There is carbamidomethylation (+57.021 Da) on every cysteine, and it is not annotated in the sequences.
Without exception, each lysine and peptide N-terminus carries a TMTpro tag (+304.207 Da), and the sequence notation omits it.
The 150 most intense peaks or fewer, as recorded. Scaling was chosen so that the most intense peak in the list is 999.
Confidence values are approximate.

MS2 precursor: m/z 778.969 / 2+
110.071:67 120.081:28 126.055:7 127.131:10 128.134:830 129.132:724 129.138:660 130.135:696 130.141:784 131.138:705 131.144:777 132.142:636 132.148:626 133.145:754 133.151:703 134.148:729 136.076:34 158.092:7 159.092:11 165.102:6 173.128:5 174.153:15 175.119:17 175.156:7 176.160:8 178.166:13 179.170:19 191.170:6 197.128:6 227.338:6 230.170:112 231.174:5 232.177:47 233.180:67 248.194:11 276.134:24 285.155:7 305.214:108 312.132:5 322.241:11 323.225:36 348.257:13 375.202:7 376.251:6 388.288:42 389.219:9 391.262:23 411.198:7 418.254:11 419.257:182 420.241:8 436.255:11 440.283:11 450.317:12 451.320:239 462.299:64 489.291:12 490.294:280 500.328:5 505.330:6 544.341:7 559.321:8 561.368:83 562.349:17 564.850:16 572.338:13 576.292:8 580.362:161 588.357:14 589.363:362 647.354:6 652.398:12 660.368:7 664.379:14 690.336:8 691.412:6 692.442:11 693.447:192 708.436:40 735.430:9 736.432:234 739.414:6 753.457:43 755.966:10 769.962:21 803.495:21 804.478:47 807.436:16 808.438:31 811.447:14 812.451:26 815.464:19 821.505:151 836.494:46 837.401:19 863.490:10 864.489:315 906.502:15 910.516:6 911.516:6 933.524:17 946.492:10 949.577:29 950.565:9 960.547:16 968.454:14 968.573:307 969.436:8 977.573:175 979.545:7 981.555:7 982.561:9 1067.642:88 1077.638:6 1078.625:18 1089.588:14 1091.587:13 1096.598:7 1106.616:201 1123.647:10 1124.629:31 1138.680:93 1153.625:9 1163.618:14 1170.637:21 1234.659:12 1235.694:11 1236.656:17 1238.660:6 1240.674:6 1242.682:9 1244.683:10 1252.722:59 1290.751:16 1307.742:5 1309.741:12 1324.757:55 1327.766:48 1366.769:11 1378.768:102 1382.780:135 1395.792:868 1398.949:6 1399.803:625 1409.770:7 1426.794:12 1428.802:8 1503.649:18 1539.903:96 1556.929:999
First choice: NAVFQLEK (prob. 99%)
PTMs: only the fixed ones
Calculated monoisotopic mass: 1555.9219 Da
Explained intensity: 80%
Cleavages seen: 7 of 7
Matched peaks:
m/z 120.081: Imm-F
m/z 127.131: reporter
m/z 128.134: reporter
m/z 129.132: reporter
m/z 129.138: reporter
m/z 130.135: reporter
m/z 130.141: reporter
m/z 131.138: reporter
m/z 131.144: reporter
m/z 132.142: reporter
m/z 132.148: reporter
m/z 133.145: reporter
m/z 133.151: reporter
m/z 134.148: reporter
m/z 276.134: internal FQ
m/z 305.214: tag ion
m/z 375.202: internal VFQ
m/z 389.219: internal FQL
m/z 391.262: a1
m/z 419.257: b1
m/z 451.320: y1
m/z 462.299: a2
m/z 490.294: b2
m/z 561.368: a3
m/z 562.349: y2-18
m/z 572.338: b3-17
m/z 580.362: y2
m/z 589.363: b3
m/z 693.447: y3
m/z 708.436: a4
m/z 736.432: b4
m/z 769.962: precursor-18^2
m/z 803.495: y4-18
m/z 804.478: y4-17
m/z 821.505: y4
m/z 836.494: a5
m/z 864.489: b5
m/z 949.577: a6
m/z 950.565: y5-18
m/z 960.547: b6-17
m/z 968.573: y5
m/z 977.573: b6
m/z 1067.642: y6
m/z 1078.625: a7
m/z 1089.588: b7-17
m/z 1106.616: b7
m/z 1138.680: y7
m/z 1556.929: precursor

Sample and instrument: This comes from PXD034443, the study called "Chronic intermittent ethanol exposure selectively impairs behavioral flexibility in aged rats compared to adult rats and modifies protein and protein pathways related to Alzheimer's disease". The sample derives from Rattus norvegicus. Recorded for this sample: material: hippocampus; time: aged (70 weeks old at start); tmt mix: ethanol gavage and water gavage rats; fraction: 10. The digesting enzyme was trypsin. Data acquired on Q Exactive HF.